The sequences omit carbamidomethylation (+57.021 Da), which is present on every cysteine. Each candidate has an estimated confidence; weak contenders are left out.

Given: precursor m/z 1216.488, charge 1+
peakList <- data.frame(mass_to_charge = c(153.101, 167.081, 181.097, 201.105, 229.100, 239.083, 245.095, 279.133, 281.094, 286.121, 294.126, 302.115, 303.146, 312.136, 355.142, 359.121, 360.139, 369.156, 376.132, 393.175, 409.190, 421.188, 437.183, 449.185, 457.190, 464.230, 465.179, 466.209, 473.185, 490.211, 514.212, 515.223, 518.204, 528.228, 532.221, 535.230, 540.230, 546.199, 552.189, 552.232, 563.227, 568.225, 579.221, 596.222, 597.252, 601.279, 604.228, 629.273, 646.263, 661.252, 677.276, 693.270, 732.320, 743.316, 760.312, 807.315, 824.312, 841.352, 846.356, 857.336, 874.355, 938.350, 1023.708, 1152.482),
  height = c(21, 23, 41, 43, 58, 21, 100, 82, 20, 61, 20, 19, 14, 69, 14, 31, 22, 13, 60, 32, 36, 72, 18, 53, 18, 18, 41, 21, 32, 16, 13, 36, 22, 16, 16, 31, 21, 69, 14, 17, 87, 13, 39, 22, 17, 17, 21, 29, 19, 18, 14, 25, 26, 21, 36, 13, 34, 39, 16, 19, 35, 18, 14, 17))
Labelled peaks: y2 +PY = 279.133 | y3 +N = 393.175 | y7 = 841.352 | b2 +MP = 229.100 | b3 +M(+15.99) = 376.132 | b4 +P = 473.185 | b5 +M = 604.228 | b6 +G = 661.252 | b7 +Y = 824.312 | b8 +N = 938.350 | b3-CH4SO = 312.136 | b4-CH4SO = 409.190 | b5-CH4SO = 540.230 | b6-CH4SO = 597.252 | b7-CH4SO = 760.312 | b8-CH4SO = 874.355 | a2 = 201.105 | precursor-CH4SO = 1152.482 | internal PMG = 286.121 | internal PMGY = 449.185 | internal PMGYN = 563.227 | internal PM(+15.99)PMGY = 693.270
Peptide: MPM(+15.99)PMGYNPY
Reliability: 0.75
Runners-up: MPMPM(+15.99)GYNPY - 0.15; M(+15.99)PMPMGYNPY - 0.05
Localization is not certain.

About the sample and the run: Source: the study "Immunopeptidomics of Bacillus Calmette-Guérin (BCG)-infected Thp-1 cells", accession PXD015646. Sample conditions: organism: Homo sapiens infected with Mycobacterium bovis BCG; strain: THP-1; material: macrophage-like cells (PMA-differentiated); treatment: infection with BCG-GFP; extract: HLA class I-bound peptides (W6/32 immunoprecipitation); fraction: pooled odd HPLC fractions. Take into account that no protease digestion was applied to these peptides. Instrument for these spectra: Orbitrap Fusion Lumos.